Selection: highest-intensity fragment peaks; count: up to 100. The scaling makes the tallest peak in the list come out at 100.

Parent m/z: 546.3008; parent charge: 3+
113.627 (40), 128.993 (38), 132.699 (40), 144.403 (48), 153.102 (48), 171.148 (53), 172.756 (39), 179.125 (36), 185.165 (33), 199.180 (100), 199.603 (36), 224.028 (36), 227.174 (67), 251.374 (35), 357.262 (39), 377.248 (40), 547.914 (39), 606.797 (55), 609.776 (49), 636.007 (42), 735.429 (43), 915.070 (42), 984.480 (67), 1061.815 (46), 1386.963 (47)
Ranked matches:
1. LLVVPMDGSHWVGVK - possible, 60%
Measured neutral mass: 1635.881 Da
Peak identities:
* 199.180 = a2
* 227.174 = b2
* 984.480 = y9
* 606.797 = y11^2

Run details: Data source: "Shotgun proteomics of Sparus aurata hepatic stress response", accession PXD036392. This one is from Sparus aurata. The peptides result from digestion with trypsin. Acquired on Q Exactive.